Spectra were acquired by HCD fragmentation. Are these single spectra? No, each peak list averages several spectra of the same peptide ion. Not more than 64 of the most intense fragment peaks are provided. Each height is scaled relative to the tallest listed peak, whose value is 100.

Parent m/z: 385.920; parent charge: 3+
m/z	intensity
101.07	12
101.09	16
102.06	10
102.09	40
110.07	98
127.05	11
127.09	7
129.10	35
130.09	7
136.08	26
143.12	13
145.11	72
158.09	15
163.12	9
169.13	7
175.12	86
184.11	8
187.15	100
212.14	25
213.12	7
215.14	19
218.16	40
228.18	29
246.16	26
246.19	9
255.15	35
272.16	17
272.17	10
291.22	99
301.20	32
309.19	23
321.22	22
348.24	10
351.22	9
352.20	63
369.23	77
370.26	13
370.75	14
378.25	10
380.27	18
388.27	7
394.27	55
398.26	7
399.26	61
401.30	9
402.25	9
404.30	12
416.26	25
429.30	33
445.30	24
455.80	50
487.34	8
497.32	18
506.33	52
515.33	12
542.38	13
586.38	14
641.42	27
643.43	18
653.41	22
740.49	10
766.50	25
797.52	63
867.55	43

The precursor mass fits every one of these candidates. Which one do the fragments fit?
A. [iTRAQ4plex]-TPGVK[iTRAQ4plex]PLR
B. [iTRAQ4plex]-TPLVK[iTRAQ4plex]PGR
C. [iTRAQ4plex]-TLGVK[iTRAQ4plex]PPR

C
Number of matched b and y ions: 3 for A, 4 for B and 14 for C.

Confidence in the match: 99%
Explained peaks:
* 175.12 = y(1)
* 272.17 = y(2)
* 369.23 = y(3)
* 641.42 = y(4)
* 321.22 = y(4)^2
* 740.49 = y(5)
* 370.75 = y(5)^2
* 797.52 = y(6)
* 399.26 = y(6)^2
* 455.80 = y(7)^2
* 246.16 = b(1)
* 416.26 = b(3)
* 515.33 = b(4)
* 394.27 = b(5)^2
* 158.09 = y(1)-NH3
* 255.15 = y(2)-NH3
* 351.22 = y(3)-H2O
* 352.20 = y(3)-NH3
* 398.26 = b(3)-H2O
* 497.32 = b(4)-H2O
* 218.16 = a(1)
* 388.27 = a(3)
* 487.34 = a(4)
* 370.26 = int(K[iTRAQ4plex]P)
* 429.30 = int(GVK[iTRAQ4plex])
* 542.38 = int(LGVK[iTRAQ4plex])
* 145.11 = intact tag